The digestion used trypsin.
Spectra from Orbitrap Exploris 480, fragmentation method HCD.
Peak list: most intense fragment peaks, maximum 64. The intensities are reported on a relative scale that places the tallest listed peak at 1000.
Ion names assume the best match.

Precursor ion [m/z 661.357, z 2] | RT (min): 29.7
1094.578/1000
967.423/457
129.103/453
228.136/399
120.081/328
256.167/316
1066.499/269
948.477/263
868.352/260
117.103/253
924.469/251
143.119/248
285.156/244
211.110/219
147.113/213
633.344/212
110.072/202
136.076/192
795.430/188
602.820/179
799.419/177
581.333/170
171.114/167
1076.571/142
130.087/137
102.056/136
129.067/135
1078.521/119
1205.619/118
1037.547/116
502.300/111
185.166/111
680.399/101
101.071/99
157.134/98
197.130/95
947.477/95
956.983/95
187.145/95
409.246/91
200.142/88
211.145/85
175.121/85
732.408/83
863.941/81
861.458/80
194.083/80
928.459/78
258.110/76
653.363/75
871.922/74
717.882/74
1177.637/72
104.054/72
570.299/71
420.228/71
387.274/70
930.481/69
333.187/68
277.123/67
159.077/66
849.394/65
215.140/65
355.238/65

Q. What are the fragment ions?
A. [(147.11, "y1"), (409.25, "y3"), (581.33, "y5"), (680.40, "y6"), (795.43, "y7"), (924.47, "y8"), (1037.55, "y9"), (1094.58, "y10"), (228.14, "b2"), (285.16, "b3"), (129.10, "y1-H2O"), (130.09, "y1-NH3"), (1076.57, "y10-H2O"), (1205.62, "y11-NH3"), (602.82, "y11-H2O++"), (211.11, "b2-NH3"), (200.14, "a2"), (101.07, "Imm-Q"), (102.06, "Imm-E"), (136.08, "Imm-Y")]

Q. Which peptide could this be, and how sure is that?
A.
1. VQGLEDVTAYVK: very high

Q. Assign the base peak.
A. m/z 1094.578, ion y10, the last 10 residues (GLEDVTAYVK), charge 1+.

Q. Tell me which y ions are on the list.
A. y1, y3, y5, y6, y7, y8, y9 and y10.